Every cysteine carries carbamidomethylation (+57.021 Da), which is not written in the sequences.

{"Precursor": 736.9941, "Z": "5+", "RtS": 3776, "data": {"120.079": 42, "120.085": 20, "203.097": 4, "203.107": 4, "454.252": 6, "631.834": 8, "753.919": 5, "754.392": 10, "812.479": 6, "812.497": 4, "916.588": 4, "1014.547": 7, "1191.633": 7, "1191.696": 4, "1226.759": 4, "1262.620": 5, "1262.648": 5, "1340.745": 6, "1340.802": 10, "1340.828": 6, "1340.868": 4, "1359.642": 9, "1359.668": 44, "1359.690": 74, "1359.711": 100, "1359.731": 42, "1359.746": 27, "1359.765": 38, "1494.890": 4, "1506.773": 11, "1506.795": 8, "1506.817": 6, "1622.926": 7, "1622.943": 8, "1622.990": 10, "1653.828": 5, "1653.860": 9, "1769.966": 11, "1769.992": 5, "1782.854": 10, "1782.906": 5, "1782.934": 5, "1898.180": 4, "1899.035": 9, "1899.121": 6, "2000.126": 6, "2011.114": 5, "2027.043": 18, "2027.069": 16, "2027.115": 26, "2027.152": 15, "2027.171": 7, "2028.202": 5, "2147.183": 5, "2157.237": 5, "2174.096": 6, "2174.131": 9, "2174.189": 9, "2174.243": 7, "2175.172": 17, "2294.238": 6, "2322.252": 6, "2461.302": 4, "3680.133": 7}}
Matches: {"LIIAVLHRPVNNPGQFEEFFPAGSQRPQSYLR": "very likely"}
Calculated mass: 3679.9376 Da
Error: -0.9 ppm
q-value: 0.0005
Neutral mass: 3679.934 Da
Residues the ladder does not order: L1-N11, P13-G14, G23-R32
Labelled peaks: 120.079 = imm. F | 631.834 = y11^2 | 1014.547 = b18^2 | 1191.633 = y10 | 1226.759 = b11 | 1262.648 = y11 | 1340.828 = b12 | 1359.711 = y12 | 1494.890 = b14 | 1506.773 = y13 | 1622.943 = b15 | 1653.860 = y14 | 1769.992 = b16 | 1782.906 = y15 | 1899.035 = b17 | 2011.114 = b18-17 | 2147.183 = a19 | 2175.172 = b19 | 2294.238 = a20 | 2322.252 = b20

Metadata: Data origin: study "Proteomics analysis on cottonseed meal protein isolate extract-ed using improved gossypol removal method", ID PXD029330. Biological source: Gossypium hirsutum. The study developed an alkaline extraction with an acidified ethanol gossypol-removal step to make a cottonseed meal protein isolate fit for human food. Label-free shotgun proteomics compared the isolate before and after gossypol removal, with three biological replicates each. Digestibility fractions from an in vitro pepsin and trypsin/chymotrypsin assay were also profiled. Sample details: material: cottonseed meal protein isolate; treatment: gossypol removal (phosphoric acid in ethanol). Digested with trypsin. Spectra were acquired on TripleTOF 6600.